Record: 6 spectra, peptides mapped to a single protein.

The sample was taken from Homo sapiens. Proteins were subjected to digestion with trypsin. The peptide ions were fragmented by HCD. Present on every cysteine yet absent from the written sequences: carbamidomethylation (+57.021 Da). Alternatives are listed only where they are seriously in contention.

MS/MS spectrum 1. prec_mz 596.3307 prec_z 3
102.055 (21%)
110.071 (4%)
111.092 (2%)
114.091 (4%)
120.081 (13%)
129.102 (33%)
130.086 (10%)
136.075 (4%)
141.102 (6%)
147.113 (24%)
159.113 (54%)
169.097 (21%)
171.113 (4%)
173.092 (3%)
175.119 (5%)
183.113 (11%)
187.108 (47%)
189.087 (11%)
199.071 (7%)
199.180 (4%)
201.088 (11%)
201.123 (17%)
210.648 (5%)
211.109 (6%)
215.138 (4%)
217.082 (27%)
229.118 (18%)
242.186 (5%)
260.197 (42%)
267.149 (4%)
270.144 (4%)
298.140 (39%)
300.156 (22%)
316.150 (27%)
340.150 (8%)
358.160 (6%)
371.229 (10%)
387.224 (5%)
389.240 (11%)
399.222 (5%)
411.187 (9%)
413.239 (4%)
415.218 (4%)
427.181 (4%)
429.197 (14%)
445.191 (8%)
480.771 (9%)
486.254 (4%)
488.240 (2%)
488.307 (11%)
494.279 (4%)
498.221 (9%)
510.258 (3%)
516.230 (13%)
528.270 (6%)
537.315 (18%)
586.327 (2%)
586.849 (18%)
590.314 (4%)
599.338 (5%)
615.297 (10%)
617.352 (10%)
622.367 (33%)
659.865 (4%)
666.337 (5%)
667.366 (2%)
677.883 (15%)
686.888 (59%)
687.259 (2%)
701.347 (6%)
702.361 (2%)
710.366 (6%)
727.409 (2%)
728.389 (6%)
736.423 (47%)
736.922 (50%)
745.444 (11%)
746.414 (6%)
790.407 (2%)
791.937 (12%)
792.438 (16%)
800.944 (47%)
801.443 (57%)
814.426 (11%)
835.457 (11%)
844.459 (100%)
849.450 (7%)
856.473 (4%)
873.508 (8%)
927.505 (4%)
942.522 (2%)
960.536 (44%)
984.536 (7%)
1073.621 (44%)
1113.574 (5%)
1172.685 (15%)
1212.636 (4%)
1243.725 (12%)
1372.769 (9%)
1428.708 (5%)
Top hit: VSEVEAVLSQKEVELK [99%]
Ions assigned: 102.055: immonium E; 129.102: y1-18; 130.086: y1-17; 147.113: y1; 159.113: a2; 169.097: b2-18; 171.113: internal AV; 173.092: internal EA-28; 183.113: internal LS-18; 187.108: b2; 189.087: internal SE-28; 199.071: internal SE-18; 201.088: internal EA; 201.123: internal LS; 211.109: internal EV-18; 217.082: internal SE; 229.118: internal EV; 242.186: y2-18; 260.197: y2; 298.140: b3-18; 300.156: internal VEA; 316.150: b3; 340.150: internal EVE-18; 358.160: internal EVE; 371.229: y3-18; 387.224: a4; 389.240: y3; 399.222: internal VEAV; 413.239: internal EAVL; 415.218: b4; 429.197: internal EVEA; 445.191: internal SEVE; 480.771: y8(2+); 486.254: internal KEVE; 488.307: y4; 537.315: y9(2+); 586.849: y10(2+); 599.338: y5-18; 615.297: b6; 617.352: y5; 622.367: y11(2+); 677.883: y12-18(2+); 686.888: y12(2+); 736.423: y13(2+); 736.922: y13(2+) isotope; 745.444: y6; 791.937: y14-18(2+); 792.438: y14-18(2+) isotope; 800.944: y14(2+); 801.443: y14(2+) isotope; 835.457: y15-18(2+); 844.459: y15(2+); 856.473: y7-17; 873.508: y7; 942.522: y8-18; 960.536: y8; 1073.621: y9; 1172.685: y10; 1243.725: y11; 1372.769: y12

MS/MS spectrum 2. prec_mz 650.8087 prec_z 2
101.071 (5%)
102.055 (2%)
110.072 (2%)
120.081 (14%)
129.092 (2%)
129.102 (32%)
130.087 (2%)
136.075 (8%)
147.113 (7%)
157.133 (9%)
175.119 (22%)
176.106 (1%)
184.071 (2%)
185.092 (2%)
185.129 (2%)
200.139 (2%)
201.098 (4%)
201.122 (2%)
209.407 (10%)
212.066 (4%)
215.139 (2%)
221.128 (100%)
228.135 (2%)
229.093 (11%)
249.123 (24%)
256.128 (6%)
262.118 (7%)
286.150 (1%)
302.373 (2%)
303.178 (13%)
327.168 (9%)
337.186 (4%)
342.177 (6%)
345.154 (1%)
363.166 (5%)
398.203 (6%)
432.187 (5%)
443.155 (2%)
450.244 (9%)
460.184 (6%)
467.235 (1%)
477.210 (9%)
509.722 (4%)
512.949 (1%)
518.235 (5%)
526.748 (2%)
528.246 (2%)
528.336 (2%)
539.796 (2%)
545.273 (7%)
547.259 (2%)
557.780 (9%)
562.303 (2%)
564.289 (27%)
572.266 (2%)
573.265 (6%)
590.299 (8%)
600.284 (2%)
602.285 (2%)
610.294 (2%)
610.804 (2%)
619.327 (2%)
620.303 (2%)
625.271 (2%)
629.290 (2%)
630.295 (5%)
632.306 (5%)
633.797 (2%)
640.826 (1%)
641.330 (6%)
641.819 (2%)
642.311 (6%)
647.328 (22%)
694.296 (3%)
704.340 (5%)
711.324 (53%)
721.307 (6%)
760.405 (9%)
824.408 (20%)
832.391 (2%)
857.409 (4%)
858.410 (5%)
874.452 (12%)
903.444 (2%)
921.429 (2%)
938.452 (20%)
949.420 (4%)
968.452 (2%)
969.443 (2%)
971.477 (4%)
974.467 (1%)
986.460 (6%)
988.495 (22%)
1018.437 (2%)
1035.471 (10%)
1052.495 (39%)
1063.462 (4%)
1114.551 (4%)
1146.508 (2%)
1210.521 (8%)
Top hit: TFNNIM[Oxidation]NFQR [99%]
Ions assigned: 101.071: immonium Q; 120.081: immonium F; 175.119: y1; 200.139: internal NI-28; 201.098: internal NN-28; 221.128: a2; 228.135: internal NI; 229.093: internal NN; 249.123: b2; 262.118: internal FN; 286.150: y2-17; 303.178: y2; 342.177: internal NNI; 345.154: b3-18; 363.166: b3; 450.244: y3; 460.184: b4-17; 477.210: b4; 518.235: y8-17(2+); 526.748: y8(2+); 547.259: y4-17; 564.289: y4; 573.265: b5-17; 590.299: b5; 600.284: y9(2+); 647.328: y5-64; 694.296: y5-17; 711.324: y5; 760.405: y6-64; 824.408: y6; 874.452: y7-64; 921.429: y7-17; 938.452: y7; 988.495: y8-64; 1035.471: y8-17; 1052.495: y8

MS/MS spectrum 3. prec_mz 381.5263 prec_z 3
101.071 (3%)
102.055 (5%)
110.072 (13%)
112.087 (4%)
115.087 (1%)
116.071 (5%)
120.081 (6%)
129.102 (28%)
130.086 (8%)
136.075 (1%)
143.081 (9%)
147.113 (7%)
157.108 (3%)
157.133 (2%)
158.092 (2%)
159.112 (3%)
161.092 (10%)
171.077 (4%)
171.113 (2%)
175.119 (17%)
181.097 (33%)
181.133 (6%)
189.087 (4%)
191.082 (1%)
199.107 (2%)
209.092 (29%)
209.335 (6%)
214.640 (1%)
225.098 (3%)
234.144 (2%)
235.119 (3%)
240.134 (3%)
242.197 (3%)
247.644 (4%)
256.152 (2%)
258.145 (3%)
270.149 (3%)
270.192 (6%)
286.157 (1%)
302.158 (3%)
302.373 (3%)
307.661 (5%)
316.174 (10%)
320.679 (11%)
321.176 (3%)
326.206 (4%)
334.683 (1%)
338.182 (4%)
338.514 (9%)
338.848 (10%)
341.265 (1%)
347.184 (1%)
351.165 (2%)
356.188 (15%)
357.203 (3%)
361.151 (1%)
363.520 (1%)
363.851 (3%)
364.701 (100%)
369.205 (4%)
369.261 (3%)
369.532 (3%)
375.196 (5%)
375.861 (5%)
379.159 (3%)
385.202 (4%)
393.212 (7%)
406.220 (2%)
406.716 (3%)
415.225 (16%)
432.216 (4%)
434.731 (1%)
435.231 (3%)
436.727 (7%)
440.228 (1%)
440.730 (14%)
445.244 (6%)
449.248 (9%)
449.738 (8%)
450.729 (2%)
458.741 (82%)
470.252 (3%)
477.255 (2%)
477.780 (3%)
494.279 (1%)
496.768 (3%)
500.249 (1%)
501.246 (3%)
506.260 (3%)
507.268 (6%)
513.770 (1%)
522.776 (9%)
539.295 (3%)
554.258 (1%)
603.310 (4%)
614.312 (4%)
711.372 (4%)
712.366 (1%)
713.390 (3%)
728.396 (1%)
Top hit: EPSTPHRYR [99%]
Ions assigned: 102.055: a1; 110.072: immonium H; 112.087: immonium R-17; 136.075: immonium Y; 157.108: y1-18; 158.092: y1-17; 161.092: internal ST-28; 171.077: internal ST-18; 175.119: y1; 189.087: internal ST; 199.107: a2; 209.092: b2-18; 235.119: internal PH; 247.644: y3(2+); 307.661: y4-17(2+); 316.174: y4(2+); 338.182: y2; 338.514: y8(3+); 338.848: y8(3+) isotope; 356.188: y5-17(2+); 364.701: y5(2+); 406.220: y6-18(2+); 406.716: y6-17(2+); 415.225: y6(2+); 449.738: y7-18(2+); 458.741: y7(2+); 477.255: y3-17; 494.279: y3; 507.268: y8(2+); 614.312: y4-17; 711.372: y5-17; 728.396: y5

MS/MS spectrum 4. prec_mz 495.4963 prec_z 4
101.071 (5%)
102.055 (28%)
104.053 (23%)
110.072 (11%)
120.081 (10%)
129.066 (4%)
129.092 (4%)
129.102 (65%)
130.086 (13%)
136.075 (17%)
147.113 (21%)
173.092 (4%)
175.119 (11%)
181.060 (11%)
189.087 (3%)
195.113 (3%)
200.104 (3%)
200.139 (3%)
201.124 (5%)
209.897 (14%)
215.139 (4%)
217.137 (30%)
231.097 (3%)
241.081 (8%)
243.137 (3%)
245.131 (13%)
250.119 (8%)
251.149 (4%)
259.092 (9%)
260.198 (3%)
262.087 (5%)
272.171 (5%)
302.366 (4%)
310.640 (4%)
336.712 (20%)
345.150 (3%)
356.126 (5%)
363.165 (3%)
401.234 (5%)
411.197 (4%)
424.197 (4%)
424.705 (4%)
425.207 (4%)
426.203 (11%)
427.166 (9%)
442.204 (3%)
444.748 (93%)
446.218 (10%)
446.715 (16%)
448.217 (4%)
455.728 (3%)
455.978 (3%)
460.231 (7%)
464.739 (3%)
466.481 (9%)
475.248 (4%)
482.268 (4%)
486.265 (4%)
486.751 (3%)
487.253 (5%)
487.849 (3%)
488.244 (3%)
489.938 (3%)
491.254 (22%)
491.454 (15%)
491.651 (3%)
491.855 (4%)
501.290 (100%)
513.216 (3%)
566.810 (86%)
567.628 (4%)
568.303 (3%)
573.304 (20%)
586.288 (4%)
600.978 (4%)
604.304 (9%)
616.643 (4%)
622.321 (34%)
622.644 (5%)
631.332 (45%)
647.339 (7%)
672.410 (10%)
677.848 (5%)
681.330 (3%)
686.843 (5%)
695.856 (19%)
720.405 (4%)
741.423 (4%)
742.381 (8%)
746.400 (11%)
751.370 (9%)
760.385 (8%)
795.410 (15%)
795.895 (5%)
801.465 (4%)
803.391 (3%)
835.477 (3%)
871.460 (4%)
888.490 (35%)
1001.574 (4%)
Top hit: NM[Oxidation]KAQEEMISELRQQK [99%]
Ions assigned: 101.071: immonium Q; 102.055: immonium E; 104.053: immonium M; 129.102: y1-18; 130.086: y1-17; 147.113: y1; 200.104: internal AQ; 200.139: internal KA; 201.124: internal IS; 215.139: internal EL-28; 217.137: internal MI-28; 231.097: internal EE-28; 241.081: internal EE-18; 243.137: internal EL; 245.131: internal MI; 259.092: internal EE; 262.087: b2; 336.712: y5(2+); 401.234: y6(2+); 444.748: y7(2+); 486.265: internal SELR; 501.290: y8(2+); 566.810: y9(2+); 573.304: y14(3+); 622.321: y15(3+); 631.332: y10(2+); 672.410: y5; 686.843: y11-18(2+); 695.856: y11(2+); 751.370: y12-17(2+); 795.410: y13(2+); 801.465: y6; 871.460: y7-17; 888.490: y7; 1001.574: y8

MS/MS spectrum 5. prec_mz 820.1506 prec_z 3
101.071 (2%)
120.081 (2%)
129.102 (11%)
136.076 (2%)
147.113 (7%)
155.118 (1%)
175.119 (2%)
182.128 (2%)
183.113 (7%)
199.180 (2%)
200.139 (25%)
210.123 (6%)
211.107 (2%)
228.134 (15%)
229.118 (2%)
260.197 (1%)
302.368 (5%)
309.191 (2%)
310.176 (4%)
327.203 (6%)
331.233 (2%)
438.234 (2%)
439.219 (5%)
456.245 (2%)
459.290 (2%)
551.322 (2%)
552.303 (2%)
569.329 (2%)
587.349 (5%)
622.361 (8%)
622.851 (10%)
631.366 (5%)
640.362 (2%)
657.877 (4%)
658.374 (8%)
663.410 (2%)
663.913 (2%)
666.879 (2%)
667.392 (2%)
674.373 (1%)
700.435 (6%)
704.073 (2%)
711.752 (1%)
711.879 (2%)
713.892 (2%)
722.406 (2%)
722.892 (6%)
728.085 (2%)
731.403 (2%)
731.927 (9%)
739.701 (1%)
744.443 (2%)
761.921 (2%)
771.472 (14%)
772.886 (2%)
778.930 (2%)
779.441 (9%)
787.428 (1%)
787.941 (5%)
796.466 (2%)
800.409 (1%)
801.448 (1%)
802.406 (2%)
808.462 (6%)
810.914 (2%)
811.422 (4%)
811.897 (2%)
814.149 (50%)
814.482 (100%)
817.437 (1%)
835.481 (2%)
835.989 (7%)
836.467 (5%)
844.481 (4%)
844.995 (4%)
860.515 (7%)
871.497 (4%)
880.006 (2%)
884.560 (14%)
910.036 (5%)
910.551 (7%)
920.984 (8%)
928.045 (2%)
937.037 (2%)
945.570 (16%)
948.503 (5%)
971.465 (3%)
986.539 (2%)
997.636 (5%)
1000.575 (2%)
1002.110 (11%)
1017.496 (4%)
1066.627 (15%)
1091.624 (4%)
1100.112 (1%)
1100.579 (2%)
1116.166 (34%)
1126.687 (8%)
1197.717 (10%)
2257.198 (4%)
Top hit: QVVELAVKEHKAEILALQQALK [99%]
Ions assigned: 101.071: a1; 129.102: y1-18; 147.113: y1; 200.139: a2; 210.123: b2-18; 211.107: b2-17; 228.134: b2; 229.118: internal VE; 260.197: y2; 309.191: b3-18; 310.176: b3-17; 327.203: b3; 331.233: y3; 438.234: b4-18; 439.219: b4-17; 456.245: b4; 459.290: y4; 551.322: b5-18; 552.303: b5-17; 569.329: b5; 587.349: y5; 622.361: b6-18; 622.851: b11-17(2+); 631.366: b11(2+); 640.362: b6; 657.877: b12-18(2+); 658.374: b12-17(2+); 663.410: y12(2+); 663.913: y12(2+) isotope; 666.879: b12(2+); 700.435: y6; 722.406: b7-17; 722.892: b13-17(2+); 731.403: b13(2+); 731.927: y13(2+); 744.443: y20(3+); 771.472: y7; 778.930: b14-18(2+); 779.441: b14-17(2+); 787.941: b14(2+); 796.466: y14(2+); 814.149: precursor-18(3+); 814.482: precursor-17(3+); 835.481: b15-18(2+); 835.989: b15-17(2+); 844.481: b15(2+); 860.515: y15(2+); 871.497: b16-17(2+); 880.006: b16(2+); 884.560: y8; 910.036: y16(2+); 928.045: b17-17(2+); 937.037: y17-17(2+); 945.570: y17(2+); 997.636: y9; 1000.575: b18(2+); 1002.110: y18(2+); 1066.627: y19(2+); 1091.624: b20-17(2+); 1100.112: b20(2+); 1116.166: y20(2+); 1126.687: y10; 1197.717: y11

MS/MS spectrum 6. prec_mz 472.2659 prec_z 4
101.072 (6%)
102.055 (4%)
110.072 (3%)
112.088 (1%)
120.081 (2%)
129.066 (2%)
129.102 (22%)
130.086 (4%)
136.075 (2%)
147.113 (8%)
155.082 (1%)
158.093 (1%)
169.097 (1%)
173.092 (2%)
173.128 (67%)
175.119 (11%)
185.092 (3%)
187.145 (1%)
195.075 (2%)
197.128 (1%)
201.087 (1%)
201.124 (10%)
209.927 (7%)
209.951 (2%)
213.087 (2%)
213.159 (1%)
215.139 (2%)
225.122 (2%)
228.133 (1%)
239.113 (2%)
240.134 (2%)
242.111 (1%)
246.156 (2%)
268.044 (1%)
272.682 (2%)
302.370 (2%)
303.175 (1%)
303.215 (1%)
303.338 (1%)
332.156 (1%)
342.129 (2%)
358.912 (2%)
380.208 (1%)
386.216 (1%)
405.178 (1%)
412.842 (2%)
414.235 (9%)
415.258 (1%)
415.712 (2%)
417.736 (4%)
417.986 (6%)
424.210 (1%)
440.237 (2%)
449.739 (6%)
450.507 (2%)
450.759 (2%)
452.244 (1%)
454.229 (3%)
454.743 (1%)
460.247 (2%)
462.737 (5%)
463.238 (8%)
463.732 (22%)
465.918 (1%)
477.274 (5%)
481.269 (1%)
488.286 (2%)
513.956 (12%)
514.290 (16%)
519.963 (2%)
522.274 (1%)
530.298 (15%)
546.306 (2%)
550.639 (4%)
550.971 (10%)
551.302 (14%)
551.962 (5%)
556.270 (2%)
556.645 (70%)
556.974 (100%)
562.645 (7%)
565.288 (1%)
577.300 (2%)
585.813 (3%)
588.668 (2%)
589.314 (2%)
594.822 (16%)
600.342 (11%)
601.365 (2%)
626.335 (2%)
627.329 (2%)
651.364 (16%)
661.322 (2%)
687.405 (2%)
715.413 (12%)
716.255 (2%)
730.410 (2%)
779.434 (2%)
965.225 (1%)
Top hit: SLQQKLETERELKQR [99%]
Ions assigned: 101.072: immonium Q; 102.055: immonium E; 112.088: immonium R-17; 158.093: y1-17; 173.128: a2; 175.119: y1; 201.124: b2; 272.682: y4(2+); 303.175: y2; 414.235: b7(2+); 415.258: y6(2+); 450.507: y14(4+); 450.759: y14(4+) isotope; 477.274: y11(3+); 519.963: y12(3+); 530.298: y8(2+); 562.645: y13(3+); 585.813: y9-18(2+); 594.822: y9(2+); 600.342: y14(3+); 651.364: y10(2+); 715.413: y11(2+); 779.434: y12(2+)

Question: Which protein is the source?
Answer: Citron Rho-interacting kinase (CIT, O14578).